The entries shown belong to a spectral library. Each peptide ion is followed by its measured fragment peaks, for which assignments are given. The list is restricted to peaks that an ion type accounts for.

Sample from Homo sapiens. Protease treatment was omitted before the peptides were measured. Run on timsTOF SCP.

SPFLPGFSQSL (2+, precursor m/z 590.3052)
[219.14, 8.1] = y2+
[302.15, 11.9] = internal PGF
[332.16, 52.9] = b3+
[358.21, 5.2] = internal PFL
[389.18, 6.6] = internal PGFS
[417.25, 37.0] = a4+
[434.23, 12.6] = y4+
[445.24, 57.9] = b4+
[517.24, 14.0] = internal PGFSQ
[599.32, 14.9] = b6+
[604.28, 10.8] = internal PGFSQS
[638.33, 5.8] = y6+
[717.36, 49.1] = y7-H2O+
[718.34, 5.1] = y7-NH3+
[735.37, 100.0] = y7+
[746.40, 37.7] = b7+
[833.41, 15.7] = b8+
[943.48, 12.6] = b9-H2O+
[961.48, 54.3] = b9+
[1031.49, 7.3] = b10-NH3+
Certainty: 99%

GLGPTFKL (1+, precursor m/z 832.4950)
[260.20, 2.6] = y2+
[276.17, 14.8] = internal FK
[325.19, 2.6] = b4+
[328.17, 8.0] = internal PTF-H2O
[346.18, 3.9] = internal PTF
[403.20, 15.3] = internal GPTF
[407.26, 18.0] = y3+
[408.22, 6.6] = b5-H2O+
[426.24, 3.3] = b5+
[474.27, 19.7] = internal PTFK
[545.31, 22.9] = a6+
[555.29, 41.4] = b6-H2O+
[573.31, 70.8] = b6+
[605.37, 29.6] = y5+
[644.37, 8.0] = y6-H2O+
[662.39, 100.0] = y6+
[684.38, 3.2] = b7-NH3+
[701.40, 26.0] = b7+
[814.48, 24.2] = prec-H2O+
Certainty: 99%